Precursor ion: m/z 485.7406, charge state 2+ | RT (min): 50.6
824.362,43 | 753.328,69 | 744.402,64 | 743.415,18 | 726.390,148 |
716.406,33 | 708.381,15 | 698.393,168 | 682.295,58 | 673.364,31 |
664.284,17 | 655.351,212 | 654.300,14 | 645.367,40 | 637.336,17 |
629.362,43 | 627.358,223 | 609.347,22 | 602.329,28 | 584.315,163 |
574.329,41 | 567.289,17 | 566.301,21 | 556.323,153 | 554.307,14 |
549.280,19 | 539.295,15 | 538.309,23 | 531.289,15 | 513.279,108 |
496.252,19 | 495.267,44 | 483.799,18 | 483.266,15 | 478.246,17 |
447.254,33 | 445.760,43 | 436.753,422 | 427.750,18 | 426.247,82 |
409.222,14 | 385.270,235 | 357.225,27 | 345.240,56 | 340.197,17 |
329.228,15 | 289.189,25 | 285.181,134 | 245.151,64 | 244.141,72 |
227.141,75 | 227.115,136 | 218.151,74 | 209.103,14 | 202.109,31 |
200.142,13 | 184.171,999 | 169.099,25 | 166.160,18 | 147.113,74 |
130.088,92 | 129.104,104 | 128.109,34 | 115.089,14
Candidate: SRLS(ph)SAAAK
Assignment confidence: strong, 95%
Chemical formula: C36H68N13O16P; Calculated monoisotopic mass: 969.4645 Da; Intensity explained: 42%; Backbone bonds with an ion: 6 of 8; Precursor neutral mass: 969.467 Da
Annotation: {"129.104": "y1-18", "130.088": "y1-17", "147.113": "y1", "200.142": "y2-18", "218.151": "y2", "227.115": "b2-17", "244.141": "b2", "289.189": "y3", "329.228": "a3", "340.197": "b3-17", "357.225": "b3", "426.247": "b4-98", "436.753": "prec-98^2", "447.254": "y5", "513.279": "b5-98", "584.315": "b6-98", "629.362": "y7-98", "654.300": "a6", "655.351": "b7-98", "664.284": "b6-18", "682.295": "b6", "726.390": "b8-98", "753.328": "b7", "824.362": "b8"}

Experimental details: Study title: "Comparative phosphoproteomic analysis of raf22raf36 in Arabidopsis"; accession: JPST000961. The material is from Arabidopsis thaliana. Proteins were proteolysed with trypsin. MS/MS acquired on TripleTOF 5600.